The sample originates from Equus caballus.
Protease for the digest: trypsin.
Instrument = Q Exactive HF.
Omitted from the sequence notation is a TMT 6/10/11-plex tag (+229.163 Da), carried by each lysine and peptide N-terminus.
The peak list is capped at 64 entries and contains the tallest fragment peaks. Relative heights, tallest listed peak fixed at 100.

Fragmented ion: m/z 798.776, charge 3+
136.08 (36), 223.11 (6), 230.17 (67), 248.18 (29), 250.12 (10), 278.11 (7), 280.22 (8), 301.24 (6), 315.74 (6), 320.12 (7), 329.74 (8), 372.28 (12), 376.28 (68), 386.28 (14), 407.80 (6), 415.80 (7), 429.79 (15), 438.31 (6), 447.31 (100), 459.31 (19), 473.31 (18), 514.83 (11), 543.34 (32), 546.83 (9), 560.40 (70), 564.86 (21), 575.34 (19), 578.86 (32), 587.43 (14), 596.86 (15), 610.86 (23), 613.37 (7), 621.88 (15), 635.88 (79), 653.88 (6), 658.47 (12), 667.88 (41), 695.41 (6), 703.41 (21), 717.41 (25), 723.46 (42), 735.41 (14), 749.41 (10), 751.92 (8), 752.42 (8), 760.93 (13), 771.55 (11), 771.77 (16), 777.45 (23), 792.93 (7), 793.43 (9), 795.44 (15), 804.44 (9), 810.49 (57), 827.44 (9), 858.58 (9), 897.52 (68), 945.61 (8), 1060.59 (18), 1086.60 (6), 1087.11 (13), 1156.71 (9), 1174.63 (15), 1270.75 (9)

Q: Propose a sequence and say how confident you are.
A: {"KALSSM[Oxidation]GANYSSYLAK": "99%"}

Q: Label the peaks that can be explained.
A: {"447.31": "y2", "560.40": "y3", "897.52": "y6", "376.28": "y1", "230.17": "intact tag", "810.49": "y5", "723.46": "y4", "667.88": "b9 2+", "136.08": "immonium Y", "777.45": "p-CH4SO 3+", "610.86": "b8 2+", "575.34": "b7 2+", "473.31": "b5 2+", "1060.59": "y7", "1174.63": "y8", "429.79": "b4 2+", "386.28": "b3 2+", "587.43": "b1", "658.47": "b2", "771.55": "b3", "749.41": "b10 2+", "250.12": "internal NY-CO", "1270.75": "b9-CH4SO", "546.83": "b6 2+", "858.58": "b4", "1156.71": "b8-CH4SO", "827.44": "b12-H2O 2+", "793.43": "b11 2+ iso1", "329.74": "b2 2+", "945.61": "b5", "792.93": "b11 2+", "278.11": "internal NY"}

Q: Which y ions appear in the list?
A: y1, y2, y3, y4, y5, y6, y7 and y8.

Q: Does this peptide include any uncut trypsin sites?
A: Missed cleavage count: 1; located after K1.

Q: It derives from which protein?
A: Troponin T, fast skeletal muscle (A0A9L0TRT1), residues 294 to 309 (other genes whose proteins hold it: 7).